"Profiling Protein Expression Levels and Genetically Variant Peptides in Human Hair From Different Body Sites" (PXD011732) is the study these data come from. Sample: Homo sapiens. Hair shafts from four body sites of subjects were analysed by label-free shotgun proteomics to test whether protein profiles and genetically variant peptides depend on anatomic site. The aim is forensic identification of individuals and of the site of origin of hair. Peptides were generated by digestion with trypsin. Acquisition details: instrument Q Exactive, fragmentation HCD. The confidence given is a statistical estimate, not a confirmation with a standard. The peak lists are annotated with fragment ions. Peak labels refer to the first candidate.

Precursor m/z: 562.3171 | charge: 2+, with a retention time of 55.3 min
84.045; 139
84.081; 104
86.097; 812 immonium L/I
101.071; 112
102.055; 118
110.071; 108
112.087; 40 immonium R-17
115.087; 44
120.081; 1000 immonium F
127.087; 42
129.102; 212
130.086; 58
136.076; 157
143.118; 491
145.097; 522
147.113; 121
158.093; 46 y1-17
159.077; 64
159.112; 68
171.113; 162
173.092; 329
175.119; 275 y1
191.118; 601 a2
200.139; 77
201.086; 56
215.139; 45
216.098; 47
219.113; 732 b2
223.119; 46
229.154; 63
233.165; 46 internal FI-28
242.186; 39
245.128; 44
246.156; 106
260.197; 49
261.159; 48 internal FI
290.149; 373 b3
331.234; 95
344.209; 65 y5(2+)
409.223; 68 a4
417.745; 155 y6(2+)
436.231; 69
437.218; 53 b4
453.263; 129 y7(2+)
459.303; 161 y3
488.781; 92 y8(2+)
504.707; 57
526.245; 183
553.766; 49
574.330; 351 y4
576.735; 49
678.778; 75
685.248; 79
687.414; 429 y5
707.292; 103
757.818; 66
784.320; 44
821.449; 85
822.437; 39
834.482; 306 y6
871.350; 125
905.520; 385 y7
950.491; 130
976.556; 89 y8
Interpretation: FAAFIDK[Carbamidomethyl]VR, probability 0.70
Neutral mass: 1122.620 Da